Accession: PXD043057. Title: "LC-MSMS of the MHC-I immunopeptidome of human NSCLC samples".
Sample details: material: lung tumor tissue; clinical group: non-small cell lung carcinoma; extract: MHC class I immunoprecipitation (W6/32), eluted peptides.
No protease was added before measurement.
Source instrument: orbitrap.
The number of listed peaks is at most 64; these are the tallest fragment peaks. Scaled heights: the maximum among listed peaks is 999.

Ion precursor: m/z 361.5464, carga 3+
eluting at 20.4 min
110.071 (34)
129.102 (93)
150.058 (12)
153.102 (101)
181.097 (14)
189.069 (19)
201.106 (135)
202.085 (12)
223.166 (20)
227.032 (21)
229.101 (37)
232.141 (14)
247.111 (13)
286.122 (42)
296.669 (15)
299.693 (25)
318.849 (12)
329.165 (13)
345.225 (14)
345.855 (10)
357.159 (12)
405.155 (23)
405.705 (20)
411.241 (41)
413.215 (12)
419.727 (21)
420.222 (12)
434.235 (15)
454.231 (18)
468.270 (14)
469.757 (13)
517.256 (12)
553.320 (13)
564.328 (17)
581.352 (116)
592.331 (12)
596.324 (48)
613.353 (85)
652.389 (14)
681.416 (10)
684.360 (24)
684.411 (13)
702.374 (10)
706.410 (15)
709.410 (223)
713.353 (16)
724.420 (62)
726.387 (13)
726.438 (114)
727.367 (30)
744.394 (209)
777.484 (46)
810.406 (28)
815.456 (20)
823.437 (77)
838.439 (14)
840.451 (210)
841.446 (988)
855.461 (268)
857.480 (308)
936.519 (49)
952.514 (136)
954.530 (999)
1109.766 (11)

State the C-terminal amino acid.
Residue: leucine or isoleucine (L/I).

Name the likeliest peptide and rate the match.
KPMGAPRGRL - 99%

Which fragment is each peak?
345.225	y3 +GRL
299.693	y5 2+ +PR
726.438	y7 +GA
857.480	y8 +M
954.530	y9 +P
318.849	y9 3+
581.352	y5-NH3
652.389	y6-NH3
709.410	y7-NH3
840.451	y8-NH3
286.122	int. PMG
357.159	int. PMGA